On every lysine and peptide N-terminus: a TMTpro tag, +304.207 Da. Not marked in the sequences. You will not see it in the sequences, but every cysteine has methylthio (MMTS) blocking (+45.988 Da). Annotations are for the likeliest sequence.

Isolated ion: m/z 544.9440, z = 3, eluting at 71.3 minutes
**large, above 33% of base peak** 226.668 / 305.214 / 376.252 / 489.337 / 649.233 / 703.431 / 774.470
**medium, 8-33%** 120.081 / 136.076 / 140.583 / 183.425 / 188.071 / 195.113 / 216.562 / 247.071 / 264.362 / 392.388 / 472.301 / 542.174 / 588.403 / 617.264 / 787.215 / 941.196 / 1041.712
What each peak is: 649.233: y6; 376.252: b1; 489.337: b2; 588.403: b3; 703.431: b4; 774.470: b5; 195.113: int. PP; 305.214: whole tag
Candidate: AIVDALPPPCESA - secure
Modifications: only the fixed ones
Formula: C65[13C]7H118N14[15N]2O22S2
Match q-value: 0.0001
Source protein: Inorganic pyrophosphatase (PPA1, Q15181)
Position in protein: 261-273
Species: Homo sapiens
Precursor neutral mass: 1631.810 Da
Order not shown by the fragments: L6-P7, P8-A13

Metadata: Derived from Homo sapiens. Recorded for this sample: strain: LNCaP; material: nuclear lysate. The digesting enzyme was trypsin. Which instrument and fragmentation? Orbitrap Exploris 480 and HCD.